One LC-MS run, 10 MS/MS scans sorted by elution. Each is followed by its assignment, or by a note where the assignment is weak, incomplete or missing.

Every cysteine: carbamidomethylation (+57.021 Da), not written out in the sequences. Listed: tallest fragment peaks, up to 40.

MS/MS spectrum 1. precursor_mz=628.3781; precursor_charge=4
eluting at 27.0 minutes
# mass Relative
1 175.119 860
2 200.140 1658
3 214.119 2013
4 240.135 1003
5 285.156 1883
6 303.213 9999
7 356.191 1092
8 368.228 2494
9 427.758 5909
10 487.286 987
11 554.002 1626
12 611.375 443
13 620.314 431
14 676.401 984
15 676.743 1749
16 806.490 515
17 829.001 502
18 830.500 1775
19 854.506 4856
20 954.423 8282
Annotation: 200.140: internal AK; 214.119: b3; 240.135: internal PAA; 285.156: b4; 356.191: b5; 368.228: internal AAKP; 427.758: y9++; 487.286: y5; 554.002: y18+++; 611.375: y13++; 676.401: y22+++; 829.001: b19++; 830.500: y18++; 854.506: y9
Suggested sequence: AAAAAKPAAKPAAKAPAAKPAAKPAATK [0.90]

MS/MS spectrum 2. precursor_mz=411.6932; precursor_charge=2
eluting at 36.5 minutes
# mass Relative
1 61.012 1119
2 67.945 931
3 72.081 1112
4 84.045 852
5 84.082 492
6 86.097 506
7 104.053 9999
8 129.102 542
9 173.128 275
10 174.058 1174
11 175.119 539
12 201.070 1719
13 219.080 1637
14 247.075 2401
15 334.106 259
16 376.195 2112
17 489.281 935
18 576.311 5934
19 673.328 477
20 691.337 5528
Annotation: 86.097: imm. L/I; 104.053: imm. M; 175.119: y1; 219.080: a2; 247.075: b2; 334.106: b3; 376.195: y3; 489.281: y4; 576.311: y5; 673.328: y6-H2O; 691.337: y6
Suggested sequence: MDSINSR [0.99]

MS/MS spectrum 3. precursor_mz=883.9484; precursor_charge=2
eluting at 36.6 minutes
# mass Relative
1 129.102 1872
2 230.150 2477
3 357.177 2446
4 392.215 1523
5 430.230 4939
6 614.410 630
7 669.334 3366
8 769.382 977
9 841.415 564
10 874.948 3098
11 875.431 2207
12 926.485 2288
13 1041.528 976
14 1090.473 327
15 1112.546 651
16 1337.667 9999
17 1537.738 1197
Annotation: 129.102: y1-H2O; 230.150: b2; 392.215: y4; 430.230: b4; 669.334: y13++; 769.382: y15++; 841.415: b8; 874.948: precursor-H2O++; 875.431: precursor-NH3++; 926.485: y9; 1041.528: y10; 1112.546: y11; 1337.667: y13; 1537.738: y15
Suggested sequence: TKAEPQADGSYKVSGTK [0.90]

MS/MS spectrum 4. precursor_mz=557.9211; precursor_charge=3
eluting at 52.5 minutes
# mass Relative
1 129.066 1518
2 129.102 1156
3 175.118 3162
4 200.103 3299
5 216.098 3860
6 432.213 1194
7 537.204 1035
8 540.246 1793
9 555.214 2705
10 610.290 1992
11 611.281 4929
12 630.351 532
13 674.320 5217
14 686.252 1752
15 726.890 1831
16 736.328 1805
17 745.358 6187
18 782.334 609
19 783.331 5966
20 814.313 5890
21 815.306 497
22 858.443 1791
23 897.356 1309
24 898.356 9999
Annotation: 129.066: internal AG; 175.118: y1; 200.103: internal QA; 216.098: internal SQ; 432.213: y4; 537.204: b5-H2O; 555.214: b5; 674.320: y6; 686.252: b6; 745.358: y7; 814.313: b7; 858.443: y8
Suggested sequence: HSQDSMQIANQAGER [0.99]

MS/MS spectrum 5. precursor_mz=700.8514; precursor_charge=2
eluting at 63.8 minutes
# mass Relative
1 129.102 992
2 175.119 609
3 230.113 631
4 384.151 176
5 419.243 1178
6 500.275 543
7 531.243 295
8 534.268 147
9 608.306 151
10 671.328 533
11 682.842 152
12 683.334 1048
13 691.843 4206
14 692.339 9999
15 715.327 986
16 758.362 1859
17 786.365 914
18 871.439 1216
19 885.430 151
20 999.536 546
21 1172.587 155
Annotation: 175.119: y1; 384.151: b4-H2O; 419.243: y3; 500.275: y8++; 534.268: y4; 608.306: y10++; 671.328: y5; 691.843: precursor-H2O++; 692.339: precursor-NH3++; 758.362: y6; 871.439: y7; 999.536: y8
Suggested sequence: QGTDKLSHDLMR [0.99]
Looks chimeric with: TQSSLVAPSPDDGK (2+, m/z 701.35): 230.113: b2; 531.243: y5; 715.327: y7; 786.365: y8; 885.430: y9

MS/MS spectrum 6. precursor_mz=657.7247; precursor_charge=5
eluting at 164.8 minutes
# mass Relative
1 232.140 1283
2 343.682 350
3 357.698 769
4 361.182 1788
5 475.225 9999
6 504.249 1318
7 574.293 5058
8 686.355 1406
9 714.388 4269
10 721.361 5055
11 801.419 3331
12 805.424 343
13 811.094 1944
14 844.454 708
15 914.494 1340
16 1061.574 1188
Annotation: 232.140: y2; 361.182: y3; 475.225: y4; 574.293: y5; 721.361: y6
Suggested sequence: VLESAVANAEHNEGADVDDLKVSTVFVNEGR [0.60]
Looks chimeric with: VVEIHAAHGYLLHQFLSPLSNQR (4+, m/z 658.10): 504.249: y4; 714.388: y6; 801.419: y7; 1061.574: y9

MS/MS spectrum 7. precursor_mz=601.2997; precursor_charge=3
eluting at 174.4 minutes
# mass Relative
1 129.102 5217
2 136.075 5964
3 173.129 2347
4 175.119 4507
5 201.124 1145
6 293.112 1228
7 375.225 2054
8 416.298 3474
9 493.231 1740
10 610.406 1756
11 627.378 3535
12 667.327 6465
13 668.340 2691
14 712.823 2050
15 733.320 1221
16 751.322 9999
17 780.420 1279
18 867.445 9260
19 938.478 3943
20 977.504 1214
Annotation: 129.102: y1-H2O; 136.075: imm. Y; 173.129: internal SI-CO; 201.124: internal SI; 293.112: internal YE; 375.225: y3; 493.231: internal SIYE; 667.327: y5; 733.320: b7-H2O; 751.322: b7; 780.420: y6; 867.445: y7; 938.478: y8
Suggested sequence: EKGSSFDIASIYELDK [0.90]

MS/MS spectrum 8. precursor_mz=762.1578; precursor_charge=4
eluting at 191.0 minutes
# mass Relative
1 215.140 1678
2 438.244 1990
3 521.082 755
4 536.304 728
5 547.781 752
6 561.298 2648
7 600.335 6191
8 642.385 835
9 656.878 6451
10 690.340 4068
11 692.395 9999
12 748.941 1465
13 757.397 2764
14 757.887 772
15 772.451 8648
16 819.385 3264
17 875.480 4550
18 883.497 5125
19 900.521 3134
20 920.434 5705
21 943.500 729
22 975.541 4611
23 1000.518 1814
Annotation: 438.244: b8++; 536.304: b10++; 600.335: b11++; 656.878: b12++; 692.395: b13++; 748.941: b14++; 772.451: y7; 875.480: b8; 883.497: y8-NH3; 900.521: y8
Suggested sequence: NRLGHTPVPVQLAIGSEDNFQGQVDLIK [0.90]

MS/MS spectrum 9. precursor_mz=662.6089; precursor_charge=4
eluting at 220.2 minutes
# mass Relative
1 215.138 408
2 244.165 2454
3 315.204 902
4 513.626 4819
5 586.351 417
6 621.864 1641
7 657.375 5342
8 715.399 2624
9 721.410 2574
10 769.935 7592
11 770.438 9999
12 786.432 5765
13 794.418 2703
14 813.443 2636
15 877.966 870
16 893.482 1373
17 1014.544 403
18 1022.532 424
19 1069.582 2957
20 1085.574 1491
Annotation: 513.626: y14+++; 621.864: y11++; 657.375: y12++; 721.410: y13++; 769.935: y14++; 770.438: y14++ isotope; 794.418: b8; 813.443: y15++; 877.966: y16++; 893.482: b9; 1022.532: b10
Suggested sequence: SQSLHGLAVESPQASLELIRDALGR [0.90]

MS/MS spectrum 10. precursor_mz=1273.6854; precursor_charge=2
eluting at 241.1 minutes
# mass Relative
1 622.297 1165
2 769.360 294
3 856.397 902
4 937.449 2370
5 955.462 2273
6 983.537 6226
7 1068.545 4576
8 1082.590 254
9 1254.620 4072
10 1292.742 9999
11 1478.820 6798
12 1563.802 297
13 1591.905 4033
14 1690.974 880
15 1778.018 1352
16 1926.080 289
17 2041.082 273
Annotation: 622.297: b5; 769.360: b6; 856.397: b7; 937.449: b8-H2O; 955.462: b8; 983.537: y8; 1068.545: b9; 1254.620: b10; 1292.742: y11; 1478.820: y12; 1591.905: y13; 1690.974: y14; 1778.018: y15
Suggested sequence: IQQHDFSVIWPIVPQWNVIAR [0.90]

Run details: Sampled organism(s): Pseudomonas putida KT2440. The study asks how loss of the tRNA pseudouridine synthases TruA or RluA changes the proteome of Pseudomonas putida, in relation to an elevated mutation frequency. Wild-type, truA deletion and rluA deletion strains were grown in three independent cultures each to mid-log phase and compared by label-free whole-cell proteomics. Experimental condition: strain: PaW85 (KT2440 isogenic); material: whole cells; genotype: wild type; medium: M9 glucose + casamino acids; time: mid-log phase. The proteins underwent trypsin digestion. The mass spectrometer used for acquisition was LTQ Orbitrap XL.